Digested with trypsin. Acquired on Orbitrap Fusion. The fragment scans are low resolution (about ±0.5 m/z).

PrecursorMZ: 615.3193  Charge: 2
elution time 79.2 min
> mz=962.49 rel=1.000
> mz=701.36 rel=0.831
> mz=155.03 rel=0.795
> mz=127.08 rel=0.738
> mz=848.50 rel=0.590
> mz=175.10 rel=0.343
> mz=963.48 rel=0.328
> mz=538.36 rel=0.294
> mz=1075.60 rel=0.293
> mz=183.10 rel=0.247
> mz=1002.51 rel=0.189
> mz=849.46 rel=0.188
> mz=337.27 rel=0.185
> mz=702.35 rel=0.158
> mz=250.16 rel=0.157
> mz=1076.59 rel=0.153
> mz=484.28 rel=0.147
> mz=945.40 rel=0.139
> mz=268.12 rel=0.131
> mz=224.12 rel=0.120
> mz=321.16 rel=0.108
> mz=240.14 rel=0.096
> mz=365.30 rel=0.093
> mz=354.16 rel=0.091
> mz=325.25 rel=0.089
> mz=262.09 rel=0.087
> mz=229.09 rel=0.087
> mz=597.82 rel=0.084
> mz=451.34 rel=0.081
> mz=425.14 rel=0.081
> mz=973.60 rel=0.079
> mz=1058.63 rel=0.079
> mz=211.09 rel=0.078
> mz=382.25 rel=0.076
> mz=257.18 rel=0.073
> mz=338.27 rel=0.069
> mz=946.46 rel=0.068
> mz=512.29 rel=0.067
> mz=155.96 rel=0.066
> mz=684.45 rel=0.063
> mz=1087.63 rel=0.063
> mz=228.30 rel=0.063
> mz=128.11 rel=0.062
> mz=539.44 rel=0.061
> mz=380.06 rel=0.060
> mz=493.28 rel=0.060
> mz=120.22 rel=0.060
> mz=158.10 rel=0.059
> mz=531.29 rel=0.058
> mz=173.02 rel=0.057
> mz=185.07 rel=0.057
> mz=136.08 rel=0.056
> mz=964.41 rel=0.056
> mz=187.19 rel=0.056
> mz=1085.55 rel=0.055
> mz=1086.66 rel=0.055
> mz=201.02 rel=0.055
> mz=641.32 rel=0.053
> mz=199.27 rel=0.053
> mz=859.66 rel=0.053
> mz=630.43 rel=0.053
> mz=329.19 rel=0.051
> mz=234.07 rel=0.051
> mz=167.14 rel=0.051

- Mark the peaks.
  175.10 y(1)
451.34 y(3)
538.36 y(4)
701.36 y(5)
848.50 y(6)
962.49 y(7)
1075.60 y(8)
155.03 b(2)
268.12 b(3)
382.25 b(4)
158.10 y(1)-NH3
321.16 y(2)-NH3
945.40 y(7)-NH3
250.16 b(3)-H2O
365.30 b(4)-NH3
512.29 b(5)-NH3
127.08 a(2)
240.14 a(3)
354.16 a(4)
120.22 imm(F)
136.08 imm(Y)
539.44 y(4) iso1
702.35 y(5) iso1
849.46 y(6) iso1
946.46 y(7)-NH3 iso1
963.48 y(7) iso1
1076.59 y(8) iso1

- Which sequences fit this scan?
  GPLNFYSLYR
Reliability: 99%
Other possibilities: -